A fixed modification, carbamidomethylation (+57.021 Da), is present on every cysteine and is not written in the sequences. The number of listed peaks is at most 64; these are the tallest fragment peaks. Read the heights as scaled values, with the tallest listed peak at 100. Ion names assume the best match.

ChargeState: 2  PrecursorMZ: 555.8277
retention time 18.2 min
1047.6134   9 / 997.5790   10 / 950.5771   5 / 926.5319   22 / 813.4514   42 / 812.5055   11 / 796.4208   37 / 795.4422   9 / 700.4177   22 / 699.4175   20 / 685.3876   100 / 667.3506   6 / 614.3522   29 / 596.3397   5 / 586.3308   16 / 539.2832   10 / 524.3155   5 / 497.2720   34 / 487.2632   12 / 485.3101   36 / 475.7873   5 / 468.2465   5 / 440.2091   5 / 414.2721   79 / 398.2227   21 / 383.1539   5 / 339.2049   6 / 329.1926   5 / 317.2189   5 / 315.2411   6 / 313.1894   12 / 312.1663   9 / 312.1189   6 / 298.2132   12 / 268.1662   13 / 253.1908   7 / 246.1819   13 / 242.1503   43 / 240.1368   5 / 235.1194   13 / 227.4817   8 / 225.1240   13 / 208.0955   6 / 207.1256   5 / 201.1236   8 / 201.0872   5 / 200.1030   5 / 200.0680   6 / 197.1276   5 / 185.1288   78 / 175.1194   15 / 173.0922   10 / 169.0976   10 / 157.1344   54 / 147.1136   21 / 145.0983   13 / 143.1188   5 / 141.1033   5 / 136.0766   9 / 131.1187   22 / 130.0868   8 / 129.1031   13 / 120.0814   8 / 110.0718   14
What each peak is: 147.1136: y1, 586.3308: y5, 685.3876: y6, 813.4514: y7, 926.5319: y8, 997.5790: y9, 185.1288: b2, 298.2132: b3, 129.1031: y1-H2O, 130.0868: y1-NH3, 795.4422: y7-H2O, 796.4208: y7-NH3, 398.2227: y7-H2O^2, 157.1344: a2, 242.1503: int(LQ), 313.1894: int(ALQ)
Best match: IALQVLDNPK, firm
Mods: none; Molecular formula: C50H87N13O15; Bond coverage: 6 of 9; Neutral mass: 1109.641 Da; Residues whose order the peaks leave open: L6-P9

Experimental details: The digesting enzyme was trypsin. Setup: Q Exactive HF, HCD.